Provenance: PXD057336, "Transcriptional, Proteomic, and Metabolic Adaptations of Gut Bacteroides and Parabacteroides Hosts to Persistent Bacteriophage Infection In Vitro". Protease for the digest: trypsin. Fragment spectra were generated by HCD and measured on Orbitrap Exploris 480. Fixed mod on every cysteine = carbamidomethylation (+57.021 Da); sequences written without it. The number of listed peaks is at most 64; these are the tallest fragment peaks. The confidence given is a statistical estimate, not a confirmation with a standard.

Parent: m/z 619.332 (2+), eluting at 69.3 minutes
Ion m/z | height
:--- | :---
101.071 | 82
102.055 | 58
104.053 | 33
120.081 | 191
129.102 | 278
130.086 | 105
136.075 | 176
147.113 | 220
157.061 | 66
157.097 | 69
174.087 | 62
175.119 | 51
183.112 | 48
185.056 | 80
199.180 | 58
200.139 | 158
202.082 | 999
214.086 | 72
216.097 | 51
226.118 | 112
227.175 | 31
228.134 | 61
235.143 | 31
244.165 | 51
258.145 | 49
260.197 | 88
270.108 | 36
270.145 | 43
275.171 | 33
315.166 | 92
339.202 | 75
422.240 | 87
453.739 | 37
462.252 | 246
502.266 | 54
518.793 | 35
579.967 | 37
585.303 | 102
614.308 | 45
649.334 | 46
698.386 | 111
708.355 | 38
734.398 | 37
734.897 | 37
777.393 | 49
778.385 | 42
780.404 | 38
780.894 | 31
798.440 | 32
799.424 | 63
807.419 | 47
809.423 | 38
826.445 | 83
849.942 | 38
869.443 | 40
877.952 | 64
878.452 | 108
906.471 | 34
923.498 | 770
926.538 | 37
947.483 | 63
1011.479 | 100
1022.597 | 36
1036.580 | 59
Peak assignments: 202.082 b2+, 923.498 y7+, 129.102 y1-H2O+, 462.252 y7++, 147.113 y1+, 120.081 immonium F, 136.075 immonium Y, 200.139 internal NL-CO, 226.118 internal PQ, 698.386 y5+, 130.086 y1-NH3+, 585.303 y4+, 315.166 b3+, 422.240 y3+, 826.445 y6+, 101.071 immonium Q, 185.056 b2-NH3+, 339.202 internal LPQ, 174.087 a2+, 228.134 internal NL, 1036.580 y8+, 502.266 internal PQLY, 258.145 y2-NH3+, 777.393 internal PQLYFQ, 649.334 internal PQLYF, 809.423 y6-NH3+, 453.739 y7-NH3++, 518.793 y8++, 906.471 y7-NH3+, 275.171 y2+
Ranking:
#1 SNLPQLYFQK 0.99
Mods: none | Formula: C58H88N14O16 | Share of listed intensity explained: 72% | Cleavages seen: 8 of 9 | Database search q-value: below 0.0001 | Neutral mass: 1236.649 Da | Residues whose order the peaks leave open: S1-N2